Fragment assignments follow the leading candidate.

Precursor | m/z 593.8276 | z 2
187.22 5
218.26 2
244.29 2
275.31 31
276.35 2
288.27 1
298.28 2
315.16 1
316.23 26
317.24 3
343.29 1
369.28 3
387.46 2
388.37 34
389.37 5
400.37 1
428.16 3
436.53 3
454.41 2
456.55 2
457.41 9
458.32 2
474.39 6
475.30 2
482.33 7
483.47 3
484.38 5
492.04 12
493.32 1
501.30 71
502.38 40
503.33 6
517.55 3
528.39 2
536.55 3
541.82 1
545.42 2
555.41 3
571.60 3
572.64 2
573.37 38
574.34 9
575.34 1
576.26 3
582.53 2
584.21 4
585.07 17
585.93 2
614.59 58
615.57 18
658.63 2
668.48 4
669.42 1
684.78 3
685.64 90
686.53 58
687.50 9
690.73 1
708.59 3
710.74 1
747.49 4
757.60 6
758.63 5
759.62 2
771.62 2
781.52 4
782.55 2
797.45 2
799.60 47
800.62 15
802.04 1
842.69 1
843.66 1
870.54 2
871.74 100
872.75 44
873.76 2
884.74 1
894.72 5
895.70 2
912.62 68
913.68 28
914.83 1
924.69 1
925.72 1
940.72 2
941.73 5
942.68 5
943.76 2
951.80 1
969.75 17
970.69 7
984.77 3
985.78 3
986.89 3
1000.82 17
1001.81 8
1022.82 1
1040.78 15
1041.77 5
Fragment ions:
m/z 187.22: b2
m/z 218.26: y2
m/z 275.31: y3
m/z 316.23: b3
m/z 388.37: y4
m/z 389.37: y4 13C
m/z 436.53: y8^2+
m/z 474.39: a4
m/z 484.38: b4-H2O
m/z 492.04: y9-H2O^2+
m/z 536.55: y10^2+
m/z 555.41: b5-H2O
m/z 573.37: b5
m/z 574.34: b5 13C
m/z 585.07: prec-H2O^2+
m/z 614.59: y6
m/z 615.57: y6 13C
m/z 668.48: b6-H2O
m/z 669.42: b6-H2O 13C
m/z 685.64: y7
m/z 781.52: b7-H2O
m/z 782.55: b7-H2O 13C
m/z 799.60: b7
m/z 800.62: b7 13C
m/z 871.74: y8
m/z 872.75: y8 13C
m/z 894.72: b8-H2O
m/z 895.70: b8-H2O 13C
m/z 912.62: b8
m/z 913.68: b8 13C
m/z 941.73: a9
m/z 969.75: b9
m/z 970.69: b9 13C
m/z 1000.82: y9
m/z 1001.81: y9 13C
m/z 1040.78: b10
m/z 1041.77: b10 13C
Ranking:
* DAEWALLIGAK: firm, 99%
Monoisotopic mass: 1185.6394 Da | Error: +1.1 ppm | Bonds covered: 9 of 10 | Measured neutral mass: 1185.641 Da | Order taken from the database: none

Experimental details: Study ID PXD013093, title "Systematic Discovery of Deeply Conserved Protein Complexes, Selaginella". Origin (species): Selaginella moellendorffii. The protease here was trypsin. Note that the instrument was Orbitrap Fusion Lumos. The fragment scans are low resolution (about ±0.5 m/z).